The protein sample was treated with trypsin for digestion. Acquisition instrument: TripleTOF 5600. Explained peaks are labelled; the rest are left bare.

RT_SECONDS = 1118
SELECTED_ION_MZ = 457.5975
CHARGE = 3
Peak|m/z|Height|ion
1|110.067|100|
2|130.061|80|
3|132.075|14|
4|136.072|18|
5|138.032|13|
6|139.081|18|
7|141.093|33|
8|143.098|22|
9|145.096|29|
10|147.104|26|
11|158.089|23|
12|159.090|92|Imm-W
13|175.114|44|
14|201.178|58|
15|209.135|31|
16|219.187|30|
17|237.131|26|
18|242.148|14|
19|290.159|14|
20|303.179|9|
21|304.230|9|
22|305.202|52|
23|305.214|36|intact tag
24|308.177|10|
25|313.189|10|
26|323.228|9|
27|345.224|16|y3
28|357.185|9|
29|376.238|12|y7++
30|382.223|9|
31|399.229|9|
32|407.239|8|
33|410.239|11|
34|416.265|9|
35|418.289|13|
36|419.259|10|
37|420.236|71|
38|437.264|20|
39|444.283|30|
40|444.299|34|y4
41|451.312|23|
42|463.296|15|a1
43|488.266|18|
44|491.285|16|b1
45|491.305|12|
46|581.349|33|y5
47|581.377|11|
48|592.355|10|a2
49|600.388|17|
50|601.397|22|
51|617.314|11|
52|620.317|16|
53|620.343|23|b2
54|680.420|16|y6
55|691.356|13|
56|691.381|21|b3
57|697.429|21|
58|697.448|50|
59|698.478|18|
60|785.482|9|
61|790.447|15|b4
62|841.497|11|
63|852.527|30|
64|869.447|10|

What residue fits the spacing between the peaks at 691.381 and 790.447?
Peak-to-peak difference 99.066; matches valine (V), residue mass 99.068.

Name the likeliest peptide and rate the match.
1) (+304.21)-WEAVHVAVR | high

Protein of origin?
Heme-binding protein (Ahy_B03g066290, A0A445A3M9), residues 152 to 160 (other genes whose proteins hold it: 1).

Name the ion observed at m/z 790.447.
The peak at m/z 790.447 is assigned to b4, which represents the first 4 residues (WEAV), charge 1+.

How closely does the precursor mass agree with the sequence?
The expected m/z is 457.5997, making the error -4.8 ppm.